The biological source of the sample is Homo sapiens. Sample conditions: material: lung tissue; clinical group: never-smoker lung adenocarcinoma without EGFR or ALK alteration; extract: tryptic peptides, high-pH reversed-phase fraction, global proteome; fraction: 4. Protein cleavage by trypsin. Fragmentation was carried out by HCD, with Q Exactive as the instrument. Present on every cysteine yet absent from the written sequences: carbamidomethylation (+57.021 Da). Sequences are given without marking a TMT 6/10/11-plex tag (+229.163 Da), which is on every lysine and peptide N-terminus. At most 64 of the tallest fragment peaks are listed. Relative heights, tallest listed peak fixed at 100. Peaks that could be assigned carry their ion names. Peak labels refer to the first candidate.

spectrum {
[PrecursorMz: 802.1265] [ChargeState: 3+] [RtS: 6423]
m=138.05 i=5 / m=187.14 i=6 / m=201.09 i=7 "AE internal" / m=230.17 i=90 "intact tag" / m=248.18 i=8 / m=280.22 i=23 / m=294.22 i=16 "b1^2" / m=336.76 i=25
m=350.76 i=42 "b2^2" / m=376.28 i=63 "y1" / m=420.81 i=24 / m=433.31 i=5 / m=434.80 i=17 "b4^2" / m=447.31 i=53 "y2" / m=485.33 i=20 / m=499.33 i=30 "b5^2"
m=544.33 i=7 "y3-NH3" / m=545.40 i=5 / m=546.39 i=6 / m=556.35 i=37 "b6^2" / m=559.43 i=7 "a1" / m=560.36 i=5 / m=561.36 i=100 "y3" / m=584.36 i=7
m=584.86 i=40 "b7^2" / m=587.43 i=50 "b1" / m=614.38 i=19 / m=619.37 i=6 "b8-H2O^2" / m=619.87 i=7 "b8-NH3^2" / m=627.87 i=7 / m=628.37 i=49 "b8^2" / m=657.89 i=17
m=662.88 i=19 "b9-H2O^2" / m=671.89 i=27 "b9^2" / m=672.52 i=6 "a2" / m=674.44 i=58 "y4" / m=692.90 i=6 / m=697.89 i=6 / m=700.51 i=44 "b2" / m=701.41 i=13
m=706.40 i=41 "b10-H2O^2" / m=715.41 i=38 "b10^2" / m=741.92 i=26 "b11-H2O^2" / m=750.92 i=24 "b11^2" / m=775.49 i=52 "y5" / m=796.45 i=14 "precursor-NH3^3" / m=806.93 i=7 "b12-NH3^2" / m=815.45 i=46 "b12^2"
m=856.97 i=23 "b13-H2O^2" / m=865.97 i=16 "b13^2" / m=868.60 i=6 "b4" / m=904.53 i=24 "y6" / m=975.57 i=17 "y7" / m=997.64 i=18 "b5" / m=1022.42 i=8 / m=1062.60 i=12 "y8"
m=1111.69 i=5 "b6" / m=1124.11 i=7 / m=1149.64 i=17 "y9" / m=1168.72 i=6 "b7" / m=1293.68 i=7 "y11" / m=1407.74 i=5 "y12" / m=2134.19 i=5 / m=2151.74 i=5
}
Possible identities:
  KLPAENGSSSAETLNAK (confident, 99%)
Modifications: only the fixed ones
Molecular formula: C95[13C]12H181N24[15N]3O34
Mass error: -0.0 ppm
Matched intensity: 84%
Bonds covered: 15 of 16
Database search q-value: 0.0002
Protein: Myosin light chain kinase, smooth muscle (MYLK, Q15746)
Neutral mass: 2403.358 Da
Order not shown by the fragments: P3-A4